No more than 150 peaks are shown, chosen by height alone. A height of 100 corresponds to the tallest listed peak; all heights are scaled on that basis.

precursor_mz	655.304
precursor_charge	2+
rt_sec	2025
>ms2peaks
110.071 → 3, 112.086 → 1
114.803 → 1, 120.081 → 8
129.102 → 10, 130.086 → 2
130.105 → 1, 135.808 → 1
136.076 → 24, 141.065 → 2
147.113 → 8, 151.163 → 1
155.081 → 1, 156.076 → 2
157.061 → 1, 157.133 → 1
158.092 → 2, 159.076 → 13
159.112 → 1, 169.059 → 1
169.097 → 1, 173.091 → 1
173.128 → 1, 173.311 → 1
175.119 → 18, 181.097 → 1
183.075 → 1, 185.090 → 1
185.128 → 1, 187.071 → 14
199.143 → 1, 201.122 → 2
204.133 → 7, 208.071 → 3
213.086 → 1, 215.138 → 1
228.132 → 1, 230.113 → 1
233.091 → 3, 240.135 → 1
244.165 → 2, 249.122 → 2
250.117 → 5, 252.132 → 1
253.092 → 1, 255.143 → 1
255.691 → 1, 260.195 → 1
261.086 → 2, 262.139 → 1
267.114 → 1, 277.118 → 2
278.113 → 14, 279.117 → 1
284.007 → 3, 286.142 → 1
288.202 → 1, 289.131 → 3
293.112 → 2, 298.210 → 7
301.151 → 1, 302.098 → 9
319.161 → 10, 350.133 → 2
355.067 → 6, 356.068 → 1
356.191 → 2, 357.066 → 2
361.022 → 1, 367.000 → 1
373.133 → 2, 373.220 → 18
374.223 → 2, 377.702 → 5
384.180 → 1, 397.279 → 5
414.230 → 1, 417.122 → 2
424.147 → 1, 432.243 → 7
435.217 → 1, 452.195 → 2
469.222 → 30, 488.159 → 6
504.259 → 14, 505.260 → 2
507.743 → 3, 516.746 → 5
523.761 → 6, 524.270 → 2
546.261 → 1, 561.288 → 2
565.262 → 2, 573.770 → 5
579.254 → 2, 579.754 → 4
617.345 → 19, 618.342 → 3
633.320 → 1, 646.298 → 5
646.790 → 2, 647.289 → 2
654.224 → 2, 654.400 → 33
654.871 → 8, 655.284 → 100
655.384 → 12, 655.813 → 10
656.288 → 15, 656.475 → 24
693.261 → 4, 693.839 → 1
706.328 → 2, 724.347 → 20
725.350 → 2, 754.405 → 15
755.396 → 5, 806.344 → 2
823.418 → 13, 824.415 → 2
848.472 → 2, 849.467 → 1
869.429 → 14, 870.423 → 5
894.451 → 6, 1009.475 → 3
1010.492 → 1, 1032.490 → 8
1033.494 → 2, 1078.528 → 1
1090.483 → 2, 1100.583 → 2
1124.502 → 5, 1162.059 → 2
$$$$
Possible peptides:
1) YNYN[Deamidated]HLMPTR | firm
Modifications: deamidation on N4
Chemical formula: C58H84N16O17S
Matched intensity: 28%
Protein match: Large ribosomal subunit protein eL27 (RPL27, P61353)
Protein positions: 75-84
Measured neutral mass: 1308.593 Da
Residues whose order the peaks leave open: P8-T9
Marked peaks:
mz,ion
175.119,y1
373.220,y3
504.259,y4
617.345,y5
754.405,y6
377.702,y6++
869.429,y7
435.217,y7++
1032.490,y8
516.746,y8++
573.770,y9++
278.113,b2
693.261,b5
806.344,b6
158.092,y1-NH3
356.191,y3-NH3
507.743,y8-H2O++
565.262,y9-NH3++
261.086,b2-NH3
424.147,b3-NH3
250.117,a2
646.298,p-H2O++
646.790,p-NH3++
253.092,internal N[Deamidated]H
110.071,imm(H)
112.086,imm(R-NH3)
136.076,imm(Y)
279.117,b2 isotope
374.223,y3 isotope
505.260,y4 isotope
647.289,p-NH3++ isotope
1033.494,y8 isotope

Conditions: Taxon: Homo sapiens. The experiment used HCD for fragmentation.